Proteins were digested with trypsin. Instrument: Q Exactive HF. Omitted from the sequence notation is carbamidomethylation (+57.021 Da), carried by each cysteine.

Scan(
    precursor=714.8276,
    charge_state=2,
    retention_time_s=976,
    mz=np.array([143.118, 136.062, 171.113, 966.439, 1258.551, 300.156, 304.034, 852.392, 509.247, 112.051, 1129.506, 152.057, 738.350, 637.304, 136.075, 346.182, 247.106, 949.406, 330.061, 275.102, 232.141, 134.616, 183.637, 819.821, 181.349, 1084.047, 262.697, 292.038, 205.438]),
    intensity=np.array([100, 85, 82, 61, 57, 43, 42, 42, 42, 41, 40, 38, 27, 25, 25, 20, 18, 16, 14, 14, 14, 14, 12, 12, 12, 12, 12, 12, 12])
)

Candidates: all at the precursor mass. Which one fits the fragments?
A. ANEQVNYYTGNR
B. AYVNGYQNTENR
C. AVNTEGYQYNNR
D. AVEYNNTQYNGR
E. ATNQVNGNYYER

Choice D (AVEYNNTQYNGR).

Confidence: 0.99
Fragment matches: {"143.118": "a2", "171.113": "b2", "966.439": "y8", "1258.551": "y10", "300.156": "b3", "852.392": "y7", "509.247": "y4", "1129.506": "y9", "738.350": "y6", "637.304": "y5", "136.075": "immonium Y", "346.182": "y3", "949.406": "y8-17", "232.141": "y2"}